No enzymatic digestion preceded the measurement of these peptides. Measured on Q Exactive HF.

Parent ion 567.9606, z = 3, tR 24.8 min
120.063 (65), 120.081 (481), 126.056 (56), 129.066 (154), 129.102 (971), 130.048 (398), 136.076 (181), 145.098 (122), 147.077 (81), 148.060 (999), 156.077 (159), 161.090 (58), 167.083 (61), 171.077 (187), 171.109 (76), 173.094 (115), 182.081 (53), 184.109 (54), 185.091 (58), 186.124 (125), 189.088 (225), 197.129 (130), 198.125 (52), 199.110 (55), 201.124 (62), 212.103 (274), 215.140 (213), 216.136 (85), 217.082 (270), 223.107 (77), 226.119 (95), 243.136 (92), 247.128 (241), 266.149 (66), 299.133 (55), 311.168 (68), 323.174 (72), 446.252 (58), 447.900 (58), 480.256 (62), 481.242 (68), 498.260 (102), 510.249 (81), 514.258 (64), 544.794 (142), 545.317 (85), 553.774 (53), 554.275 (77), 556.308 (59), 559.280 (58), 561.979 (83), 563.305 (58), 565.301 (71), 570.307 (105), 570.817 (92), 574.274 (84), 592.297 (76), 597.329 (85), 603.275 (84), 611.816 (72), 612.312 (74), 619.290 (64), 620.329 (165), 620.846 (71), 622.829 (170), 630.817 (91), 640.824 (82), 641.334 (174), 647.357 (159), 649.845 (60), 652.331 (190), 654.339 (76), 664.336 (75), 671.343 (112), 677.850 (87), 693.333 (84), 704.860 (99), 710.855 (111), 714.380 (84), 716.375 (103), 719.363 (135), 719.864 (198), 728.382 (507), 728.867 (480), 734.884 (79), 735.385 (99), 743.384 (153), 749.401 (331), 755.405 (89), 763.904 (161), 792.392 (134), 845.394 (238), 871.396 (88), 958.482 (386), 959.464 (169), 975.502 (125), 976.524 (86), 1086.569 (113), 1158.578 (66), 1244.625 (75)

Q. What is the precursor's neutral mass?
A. 1700.860 Da, which is the difference m/z − 1.00728 multiplied by 3.

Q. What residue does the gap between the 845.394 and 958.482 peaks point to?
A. Difference 113.088, in line with leucine or isoleucine (L/I) (residue mass 113.084).

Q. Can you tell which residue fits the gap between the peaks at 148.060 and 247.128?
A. Spacing 99.068 -> valine (V), residue mass 99.068.

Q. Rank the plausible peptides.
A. TDTERLELKASPNVE [almost certain, 99%]

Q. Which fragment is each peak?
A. {"148.060": "y1", "247.128": "y2", "217.082": "b2", "603.275": "b5", "845.394": "b7", "958.482": "b8", "1086.569": "b9", "1244.625": "b11", "622.829": "b11^2", "671.343": "b12^2", "728.382": "b13^2", "130.048": "y1-H2O", "734.884": "y13-NH3^2", "792.392": "y14-NH3^2", "570.307": "b10-H2O^2", "719.363": "b13-H2O^2", "719.864": "b13-NH3^2", "189.088": "a2", "299.133": "internal SPN", "311.168": "internal PNV", "735.385": "y13-NH3^2 isotope"}

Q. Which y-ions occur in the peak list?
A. y1 and y2.

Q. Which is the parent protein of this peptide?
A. Lipopolysaccharide-responsive and beige-like anchor protein (LRBA, P50851), residues 1251 to 1265.

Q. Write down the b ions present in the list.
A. b2, b5, b7, b8, b9, b11, b12 and b13.

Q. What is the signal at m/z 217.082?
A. m/z 217.082 is assigned as b2, that is, the first 2 residues (TD), charge 1+.